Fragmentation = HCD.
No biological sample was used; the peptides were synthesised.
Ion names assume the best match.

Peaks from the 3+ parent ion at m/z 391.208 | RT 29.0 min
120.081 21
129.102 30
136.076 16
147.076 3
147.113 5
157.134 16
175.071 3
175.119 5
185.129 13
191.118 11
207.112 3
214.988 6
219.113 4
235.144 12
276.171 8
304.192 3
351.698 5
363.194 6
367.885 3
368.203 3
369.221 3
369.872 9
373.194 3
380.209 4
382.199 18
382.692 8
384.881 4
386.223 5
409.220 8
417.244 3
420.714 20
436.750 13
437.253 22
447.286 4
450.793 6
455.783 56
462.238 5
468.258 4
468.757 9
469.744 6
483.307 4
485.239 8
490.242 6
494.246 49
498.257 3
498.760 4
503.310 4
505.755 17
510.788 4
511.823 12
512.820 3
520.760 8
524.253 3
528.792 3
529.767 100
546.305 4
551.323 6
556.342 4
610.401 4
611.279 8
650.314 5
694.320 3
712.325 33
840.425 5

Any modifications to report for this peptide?
No, nothing to report.

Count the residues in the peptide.
Its length is 10 residues.

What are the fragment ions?
y9²⁺ 529.77, y8²⁺ 494.25, y6 712.33, imm F 120.08, y7²⁺ 420.71, b7²⁺ 382.20, a2 157.13, b2 185.13, int(AF-CO) 191.12, int(FK) 276.17, y5 611.28, y9-H2O²⁺ 520.76, y8-H2O²⁺ 485.24, y3 409.22, y7 840.43, y1 175.12, int(AF) 219.11, y6-H2O 694.32, b7-H2O²⁺ 373.19

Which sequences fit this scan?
{"IAFKTSDFSR": "secure, 99%"}